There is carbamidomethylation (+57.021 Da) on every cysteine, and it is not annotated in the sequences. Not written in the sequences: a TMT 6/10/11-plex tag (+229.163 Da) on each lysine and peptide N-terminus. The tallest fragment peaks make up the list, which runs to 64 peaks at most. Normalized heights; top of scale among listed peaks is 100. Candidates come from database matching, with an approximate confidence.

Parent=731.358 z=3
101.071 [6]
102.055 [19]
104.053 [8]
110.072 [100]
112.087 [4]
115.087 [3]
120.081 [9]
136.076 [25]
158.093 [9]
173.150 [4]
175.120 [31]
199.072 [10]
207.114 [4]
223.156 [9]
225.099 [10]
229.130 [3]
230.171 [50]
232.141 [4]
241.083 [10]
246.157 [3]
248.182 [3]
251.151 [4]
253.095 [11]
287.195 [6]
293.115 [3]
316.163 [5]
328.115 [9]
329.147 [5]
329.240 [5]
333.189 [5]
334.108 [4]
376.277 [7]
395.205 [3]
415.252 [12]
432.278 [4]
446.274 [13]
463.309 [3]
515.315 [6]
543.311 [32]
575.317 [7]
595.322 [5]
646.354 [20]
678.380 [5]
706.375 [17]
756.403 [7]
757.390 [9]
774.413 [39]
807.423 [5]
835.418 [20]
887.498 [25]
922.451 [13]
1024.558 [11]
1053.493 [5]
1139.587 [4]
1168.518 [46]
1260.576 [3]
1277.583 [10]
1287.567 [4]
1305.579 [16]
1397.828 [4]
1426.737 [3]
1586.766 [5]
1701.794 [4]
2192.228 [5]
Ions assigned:
175.12 → y1 +R
246.16 → y2 +A
333.19 → y3 +S
446.27 → y4 +L
575.32 → y5 +E
646.35 → y6 +A
774.41 → y7 +Q
887.50 → y8 +I
1024.56 → y9 +H
1139.59 → y10 +D
287.20 → b1 +G
415.25 → b2 +Q
543.31 → b3 +Q
706.38 → b4 +Y
835.42 → b5 +E
922.45 → b6 +S
1053.49 → b7 +M
1168.52 → b8 +D
1305.58 → b9 +H
158.09 → y1-NH3
229.13 → y2-NH3
316.16 → y3-NH3
756.40 → y7-H2O
757.39 → y7-NH3
1287.57 → b9-H2O
515.32 → a3
678.38 → a4
807.42 → a5
1277.58 → a9
223.16 → internal-HI-CO
225.10 → internal-DH-CO
251.15 → internal-HI
253.10 → internal-DH
293.12 → internal-YE
329.15 → internal-QAE
334.11 → internal-SMD
101.07 → Imm-Q
102.06 → Imm-E
104.05 → Imm-M
110.07 → Imm-H
112.09 → Imm-R-NH3
136.08 → Imm-Y
230.17 → tag ion
Peptide: GQQYESMDHIQAELSAR [99%]
Formula: C89[13C]4H147N26[15N]O32S | Monoisotopic mass: 2191.0531 Da | Share of listed intensity explained: 86% | Cleavages seen: 16 of 16 | Protein match: eEF1A lysine and N-terminal methyltransferase (METTL13, Q8N6R0) | Neutral mass: 2191.052 Da | Residues the ladder does not order: none

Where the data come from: The material is from Homo sapiens. The sample: strain: iPSC line with NKX2-1 GFP and SFTPC tdTomato reporters; material: iPSC-derived alveolar epithelial type 2 cells; genotype: doxycycline-inducible KRAS G12D in AAVS1; extract: whole proteome; tmt mix: doxycycline vs vehicle. Digest: trypsin. Spectrometer: Q Exactive HF-X. Note that fragments of known charge are reported as if singly charged.